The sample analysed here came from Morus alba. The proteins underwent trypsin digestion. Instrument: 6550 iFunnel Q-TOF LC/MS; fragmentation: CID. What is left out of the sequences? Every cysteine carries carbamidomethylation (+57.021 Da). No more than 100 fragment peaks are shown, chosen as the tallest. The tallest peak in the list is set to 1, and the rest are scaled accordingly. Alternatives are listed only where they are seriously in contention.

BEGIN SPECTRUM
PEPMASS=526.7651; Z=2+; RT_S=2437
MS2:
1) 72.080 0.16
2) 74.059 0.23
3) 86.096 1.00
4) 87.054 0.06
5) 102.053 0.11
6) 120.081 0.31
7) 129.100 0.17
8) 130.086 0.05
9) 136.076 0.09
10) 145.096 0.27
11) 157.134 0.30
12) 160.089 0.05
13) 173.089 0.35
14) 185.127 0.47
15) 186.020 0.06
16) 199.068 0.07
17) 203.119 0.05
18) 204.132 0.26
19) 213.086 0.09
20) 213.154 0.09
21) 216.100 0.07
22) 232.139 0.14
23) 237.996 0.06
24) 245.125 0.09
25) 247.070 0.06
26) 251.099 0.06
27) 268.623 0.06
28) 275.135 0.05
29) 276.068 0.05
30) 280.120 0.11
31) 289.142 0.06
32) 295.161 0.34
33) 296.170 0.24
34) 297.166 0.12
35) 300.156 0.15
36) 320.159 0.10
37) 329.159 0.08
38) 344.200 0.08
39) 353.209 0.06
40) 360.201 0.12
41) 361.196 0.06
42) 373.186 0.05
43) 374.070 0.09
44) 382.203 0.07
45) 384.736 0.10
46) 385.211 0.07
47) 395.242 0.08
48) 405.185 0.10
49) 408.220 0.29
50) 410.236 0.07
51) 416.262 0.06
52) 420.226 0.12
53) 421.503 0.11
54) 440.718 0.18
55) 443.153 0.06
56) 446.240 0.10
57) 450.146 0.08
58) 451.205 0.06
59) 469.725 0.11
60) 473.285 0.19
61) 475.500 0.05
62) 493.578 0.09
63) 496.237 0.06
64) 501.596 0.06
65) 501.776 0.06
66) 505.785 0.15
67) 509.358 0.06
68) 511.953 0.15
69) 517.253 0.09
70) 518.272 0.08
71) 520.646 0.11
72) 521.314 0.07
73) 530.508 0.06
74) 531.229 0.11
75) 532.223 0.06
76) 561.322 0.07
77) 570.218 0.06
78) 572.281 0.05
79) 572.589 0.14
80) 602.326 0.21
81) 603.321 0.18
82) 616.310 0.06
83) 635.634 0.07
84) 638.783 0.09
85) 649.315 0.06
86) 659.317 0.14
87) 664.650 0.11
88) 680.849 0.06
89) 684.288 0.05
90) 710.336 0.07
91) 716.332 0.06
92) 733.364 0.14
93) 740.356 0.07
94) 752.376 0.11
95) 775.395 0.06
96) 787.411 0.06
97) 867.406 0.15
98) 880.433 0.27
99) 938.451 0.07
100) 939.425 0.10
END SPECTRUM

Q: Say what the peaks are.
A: 232.139 -> y2 +GR; 360.201 -> y3 +Q; 473.285 -> y4 +I; 602.326 -> y5 +E; 733.364 -> y6 +M; 880.433 -> y7 +F; 440.718 -> y7^2+; 173.089 -> b2 +TA; 320.159 -> b3 +F; 451.205 -> b4 +M; 716.332 -> y6-17; 74.059 -> a1; 145.096 -> a2; 86.096 -> imm(L/I); 102.053 -> imm(E); 120.081 -> imm(F)

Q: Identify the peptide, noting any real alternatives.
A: TAFMEIQGR
Probability correct: 99%